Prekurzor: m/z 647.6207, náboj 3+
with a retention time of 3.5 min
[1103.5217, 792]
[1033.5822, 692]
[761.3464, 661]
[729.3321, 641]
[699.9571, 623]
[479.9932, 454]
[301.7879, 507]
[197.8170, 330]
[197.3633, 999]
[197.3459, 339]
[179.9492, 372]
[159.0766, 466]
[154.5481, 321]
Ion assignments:
y(10) 1103.5217
y(14)^2 761.3464
b(2) +SA 159.0766
Sequence: SASSSPSSM(ox)PEDAEKGTTR
Match probability: 0.60
Other possibilities: -
Neutral mass: 1939.840 Da

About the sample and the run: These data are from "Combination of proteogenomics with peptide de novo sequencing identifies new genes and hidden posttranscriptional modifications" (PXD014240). The specimen is from Sordaria macrospora. The sample: strain: R19027 (wild type); genotype: wild type; genome: PRJNA391581; material: mycelium; time: 7 days; medium: BMM liquid medium; method: trypsin digestion, pH 8. Proteins were digested with trypsin.